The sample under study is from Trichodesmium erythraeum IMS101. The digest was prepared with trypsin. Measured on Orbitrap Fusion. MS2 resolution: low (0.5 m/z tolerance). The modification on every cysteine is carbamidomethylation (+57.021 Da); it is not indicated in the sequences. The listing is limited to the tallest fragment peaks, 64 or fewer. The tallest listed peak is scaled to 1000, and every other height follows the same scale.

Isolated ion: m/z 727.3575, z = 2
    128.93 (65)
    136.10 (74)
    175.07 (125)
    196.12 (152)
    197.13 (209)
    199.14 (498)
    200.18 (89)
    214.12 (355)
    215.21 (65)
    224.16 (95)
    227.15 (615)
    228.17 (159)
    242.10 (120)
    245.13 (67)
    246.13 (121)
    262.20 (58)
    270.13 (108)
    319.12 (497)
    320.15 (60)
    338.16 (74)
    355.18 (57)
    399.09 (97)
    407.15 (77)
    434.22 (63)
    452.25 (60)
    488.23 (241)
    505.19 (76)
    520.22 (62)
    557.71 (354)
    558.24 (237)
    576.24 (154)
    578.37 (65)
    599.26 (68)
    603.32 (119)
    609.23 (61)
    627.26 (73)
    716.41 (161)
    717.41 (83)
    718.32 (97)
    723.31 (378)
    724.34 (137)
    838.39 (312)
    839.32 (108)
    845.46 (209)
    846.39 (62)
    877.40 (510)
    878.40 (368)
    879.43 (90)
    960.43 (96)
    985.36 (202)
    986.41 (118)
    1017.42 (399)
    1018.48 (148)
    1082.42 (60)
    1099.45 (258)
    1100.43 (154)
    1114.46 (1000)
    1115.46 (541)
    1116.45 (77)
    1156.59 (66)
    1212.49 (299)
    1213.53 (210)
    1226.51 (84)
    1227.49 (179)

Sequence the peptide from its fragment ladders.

Taking the precursor at m/z 727.3575 with its charge of 2+, we get a neutral mass of 1452.700 Da.

y series read C-terminus first; origin at water plus a proton (19.018):
y1 175.07: +156.05 = R
y2 262.20: +87.13 = S
y3 319.12: +56.92 = G
y4 434.22: +115.10 = D
y5 505.19: +70.97 = A
y6 576.24: +71.05 = A
y7 723.31: +147.07 = F
y8 838.39: +115.08 = D
y9 985.36: +146.97 = F
y10 1099.45: +114.09 = N
y11 1212.49: +113.04 = L/I
From the final y ion to the whole peptide (MH+): 241.22 = a mass that would fit K/Q + L/I

b series, N-terminal end first, starting from the mass of a proton (1.007):
b2 242.10: +241.09 = a mass that would fit K/Q + L/I
b3 355.18: +113.08 = L/I

The steps fix [gap 241.09]LNFDFAADGSR, where a mass stands for residues that they leave open. Leu and Ile weigh the same, so both are written L.

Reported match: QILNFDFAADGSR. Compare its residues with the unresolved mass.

QI weighs 241.143, for the gap of 241.09.
Calculated mass 1452.700 Da; observed 1452.700 Da.

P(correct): 99%
Interpreted peaks:
ion	m/z
y1 +R	175.07
y2 +S	262.20
y3 +G	319.12
y4 +D	434.22
y5 +A	505.19
y6 +A	576.24
y7 +F	723.31
y8 +D	838.39
y9 +F	985.36
y10 +N	1099.45
y11 +L	1212.49
b2 +QI	242.10
b3 +L	355.18
y2-NH3	245.13
y5-NH3	488.23
y6-H2O	558.24
y10-NH3	1082.42
b2-H2O	224.16
b3-NH3	338.16
b4-NH3	452.25
b5-NH3	599.26
a2	214.12
parent-H2O^2	718.32
y7 13C	724.34
y8 13C	839.32
y9 13C	986.41
y10 13C	1100.43
y11 13C	1213.53